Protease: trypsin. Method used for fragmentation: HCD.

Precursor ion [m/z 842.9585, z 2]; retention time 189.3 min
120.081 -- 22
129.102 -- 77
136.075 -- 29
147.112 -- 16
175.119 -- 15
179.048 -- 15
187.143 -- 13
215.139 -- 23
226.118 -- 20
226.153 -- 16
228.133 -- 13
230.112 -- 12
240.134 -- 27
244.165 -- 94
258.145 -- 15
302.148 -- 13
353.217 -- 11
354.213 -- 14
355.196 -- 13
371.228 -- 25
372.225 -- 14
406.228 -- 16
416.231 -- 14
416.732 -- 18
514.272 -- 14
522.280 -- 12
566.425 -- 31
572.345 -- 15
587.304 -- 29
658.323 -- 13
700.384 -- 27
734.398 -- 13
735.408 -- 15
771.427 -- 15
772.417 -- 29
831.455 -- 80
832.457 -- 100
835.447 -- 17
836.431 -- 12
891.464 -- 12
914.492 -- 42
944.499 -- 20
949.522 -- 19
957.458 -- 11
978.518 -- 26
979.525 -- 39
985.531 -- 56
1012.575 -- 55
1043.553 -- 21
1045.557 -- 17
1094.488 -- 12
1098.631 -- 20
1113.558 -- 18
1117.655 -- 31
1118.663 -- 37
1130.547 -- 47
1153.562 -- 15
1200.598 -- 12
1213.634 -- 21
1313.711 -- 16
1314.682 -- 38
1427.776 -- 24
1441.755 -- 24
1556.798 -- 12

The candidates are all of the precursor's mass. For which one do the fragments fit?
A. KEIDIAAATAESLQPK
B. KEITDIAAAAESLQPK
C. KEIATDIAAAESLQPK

B. Matching the b and y ions to the spectrum gives 15 for A, 21 for B and 16 for C.

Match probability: 0.99
Assigned peaks: 129.102 is y1-18, 147.112 is y1, 226.153 is y2-18, 240.134 is b2-18, 244.165 is y2, 258.145 is b2, 353.217 is b3-18, 354.213 is y3-18, 355.196 is y3-17, 371.228 is b3, 372.225 is y3, 572.345 is y5, 587.304 is b5, 700.384 is b6, 771.427 is b7, 772.417 is y7, 914.492 is y9, 985.531 is y10, 1098.631 is y11, 1113.558 is b11, 1200.598 is b12, 1213.634 is y12, 1313.711 is b13, 1314.682 is y13, 1427.776 is y14, 1441.755 is b14, 1556.798 is y15